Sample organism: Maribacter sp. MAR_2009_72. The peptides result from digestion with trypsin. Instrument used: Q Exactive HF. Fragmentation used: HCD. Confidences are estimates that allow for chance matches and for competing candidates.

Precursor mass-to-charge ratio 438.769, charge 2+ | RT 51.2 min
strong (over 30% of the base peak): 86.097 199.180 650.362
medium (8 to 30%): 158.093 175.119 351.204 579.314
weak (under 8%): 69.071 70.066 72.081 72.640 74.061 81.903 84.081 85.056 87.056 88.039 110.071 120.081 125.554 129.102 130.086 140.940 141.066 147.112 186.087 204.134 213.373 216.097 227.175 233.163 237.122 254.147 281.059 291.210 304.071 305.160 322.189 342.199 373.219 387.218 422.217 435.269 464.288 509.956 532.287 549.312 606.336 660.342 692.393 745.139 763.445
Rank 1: LLTNIFR
Chance of being right: 99%
Modifications: none
Monoisotopic mass: 875.5229 Da
Bonds covered: 6 of 6
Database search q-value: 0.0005
Precursor neutral mass: 875.523 Da
Explained peaks: 74.061: imm. T | 86.097: imm. L/I | 87.056: imm. N | 120.081: imm. F | 158.093: y1-NH3+ | 175.119: y1+ | 199.180: a2+ | 216.097: internal-TN | 227.175: b2+ | 305.160: y2-NH3+ | 322.189: y2+ | 373.219: y6-H2O++ | 435.269: y3+ | 532.287: y4-NH3+ | 549.312: y4+ | 650.362: y5+ | 763.445: y6+
Likely interfering peptide: NAIDIFGK (2+), giving 147.112: y1+ | 186.087: b2+ | 204.134: y2+ | 351.204: y3+ | 464.288: y4+ | 579.314: y5+ | 692.393: y6+